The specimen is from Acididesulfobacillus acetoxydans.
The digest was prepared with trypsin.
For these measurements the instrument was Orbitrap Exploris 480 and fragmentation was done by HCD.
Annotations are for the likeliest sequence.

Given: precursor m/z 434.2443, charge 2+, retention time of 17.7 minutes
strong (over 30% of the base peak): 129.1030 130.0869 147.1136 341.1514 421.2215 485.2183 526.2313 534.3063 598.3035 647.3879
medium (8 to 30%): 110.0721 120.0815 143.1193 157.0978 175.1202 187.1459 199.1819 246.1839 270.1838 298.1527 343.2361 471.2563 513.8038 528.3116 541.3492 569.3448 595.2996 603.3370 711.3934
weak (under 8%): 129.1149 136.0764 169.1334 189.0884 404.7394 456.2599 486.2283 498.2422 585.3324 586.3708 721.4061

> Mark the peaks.
a2 at 129.1030, imm R at 129.1149, imm Y at 136.0764, b2 at 157.0978, y1 at 175.1202, b3 at 270.1838, y3-CH4SO at 421.2215, y3 at 485.2183, b5-H2O at 528.3116, y4-CH4SO at 534.3063, y4 at 598.3035, y5-CH4SO at 647.3879, y5 at 711.3934

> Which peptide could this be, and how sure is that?
  GVLLYM[+15.9949]R: highly likely, 95%

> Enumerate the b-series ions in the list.
b2 and b3.

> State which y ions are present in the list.
y1, y3, y4 and y5.

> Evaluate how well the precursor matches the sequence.
Calculated m/z 434.2415 implies an error of +6.5 ppm.